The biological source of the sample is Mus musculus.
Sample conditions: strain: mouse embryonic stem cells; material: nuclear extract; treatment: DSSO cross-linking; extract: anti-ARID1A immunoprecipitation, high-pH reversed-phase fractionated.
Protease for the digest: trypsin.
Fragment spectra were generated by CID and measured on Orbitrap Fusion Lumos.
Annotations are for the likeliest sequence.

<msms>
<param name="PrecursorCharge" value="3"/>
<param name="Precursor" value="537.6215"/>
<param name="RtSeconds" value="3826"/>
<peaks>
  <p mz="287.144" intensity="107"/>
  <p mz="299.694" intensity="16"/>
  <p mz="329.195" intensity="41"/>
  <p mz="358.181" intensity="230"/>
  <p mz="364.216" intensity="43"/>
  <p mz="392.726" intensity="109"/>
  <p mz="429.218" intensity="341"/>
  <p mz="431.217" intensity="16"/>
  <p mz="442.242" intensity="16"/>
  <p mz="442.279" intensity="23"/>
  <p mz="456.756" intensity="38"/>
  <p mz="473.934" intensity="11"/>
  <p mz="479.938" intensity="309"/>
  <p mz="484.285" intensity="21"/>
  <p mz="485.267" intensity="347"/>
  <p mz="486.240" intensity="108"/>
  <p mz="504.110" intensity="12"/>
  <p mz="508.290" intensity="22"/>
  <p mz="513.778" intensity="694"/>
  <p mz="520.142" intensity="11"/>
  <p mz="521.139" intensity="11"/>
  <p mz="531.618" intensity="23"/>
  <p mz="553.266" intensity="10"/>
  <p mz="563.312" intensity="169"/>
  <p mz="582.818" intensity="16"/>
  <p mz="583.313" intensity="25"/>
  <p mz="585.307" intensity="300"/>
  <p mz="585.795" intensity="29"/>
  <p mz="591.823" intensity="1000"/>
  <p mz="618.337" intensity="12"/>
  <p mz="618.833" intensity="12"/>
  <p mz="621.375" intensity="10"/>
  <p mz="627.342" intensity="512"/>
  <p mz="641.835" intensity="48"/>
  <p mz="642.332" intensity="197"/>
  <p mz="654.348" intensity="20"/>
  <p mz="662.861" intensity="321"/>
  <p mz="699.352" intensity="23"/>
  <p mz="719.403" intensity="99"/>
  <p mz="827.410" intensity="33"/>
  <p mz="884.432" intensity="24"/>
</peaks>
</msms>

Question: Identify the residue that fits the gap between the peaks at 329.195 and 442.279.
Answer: The interval measures 113.084 and matches leucine or isoleucine (L/I), residue mass 113.084.

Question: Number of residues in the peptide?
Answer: Residue count: 16.

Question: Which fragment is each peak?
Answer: y3 +PGR (329.195), y4 +L (442.279), y5++ +R (299.694), y6++ +E (364.216), y7++ +G (392.726), y8++ +Q (456.756), y9++ +G (485.267), y10++ +G (513.778), y11++ +V (563.312), y12++ +G (591.823), y13++ +A (627.342), y14++ +A (662.861), y14+++ (442.242), y15++ +L (719.403), y15+++ (479.938), b2 +[Acetyl]-ML (287.144), b3 +A (358.181), b4 +A (429.218), b5 +G (486.240), b6 +V (585.307), b7 +G (642.332), b8 +G (699.352), b9 +Q (827.410), b10 +G (884.432), b13++ +ERL (641.835), y12-H2O++ (582.818), y12-NH3++ (583.313), y13-H2O++ (618.337), y13-NH3++ (618.833), y14-NH3++ (654.348), precursor-H2O+++ (531.618)

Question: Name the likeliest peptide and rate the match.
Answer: [Acetyl]-MLAAGVGGQGERLPGR [very high]